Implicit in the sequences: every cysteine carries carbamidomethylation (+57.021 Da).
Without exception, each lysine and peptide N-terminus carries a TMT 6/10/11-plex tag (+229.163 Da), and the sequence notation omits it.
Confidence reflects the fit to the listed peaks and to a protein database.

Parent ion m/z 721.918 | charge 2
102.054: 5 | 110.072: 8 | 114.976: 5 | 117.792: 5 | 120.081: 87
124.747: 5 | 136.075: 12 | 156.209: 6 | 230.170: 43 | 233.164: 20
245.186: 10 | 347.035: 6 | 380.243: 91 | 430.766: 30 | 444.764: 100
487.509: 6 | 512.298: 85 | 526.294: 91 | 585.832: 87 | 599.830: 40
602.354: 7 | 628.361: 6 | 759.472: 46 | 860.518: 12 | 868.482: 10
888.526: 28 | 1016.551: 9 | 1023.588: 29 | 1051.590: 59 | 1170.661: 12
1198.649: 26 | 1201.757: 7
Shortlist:
1) KGDEYFIL - very likely
Modifications: only the fixed ones
Formula: C63[13C]8H109N11[15N]2O18
Calculated mass: 1441.8223 Da
Explained intensity: 59%
Bonds covered: 4 of 7
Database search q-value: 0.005
Species: Homo sapiens
Neutral mass: 1441.821 Da
Residues the ladder does not order: K1-D3
Ion assignments: [(102.054, "imm E"), (120.081, "imm F"), (136.075, "imm Y"), (230.170, "whole tag"), (245.186, "y2"), (444.764, "b4 2+"), (526.294, "b5 2+"), (599.830, "b6 2+"), (759.472, "b3"), (888.526, "b4"), (1023.588, "a5"), (1051.590, "b5"), (1170.661, "a6"), (1198.649, "b6")]

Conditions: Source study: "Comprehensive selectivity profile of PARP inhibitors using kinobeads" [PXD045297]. Material from Homo sapiens was analysed. Sample conditions: material: lysate mix of HEK293, K-562, HepG2 cells and placenta; method: kinobeads pull-down, TMT labelled. Proteolysis: trypsin.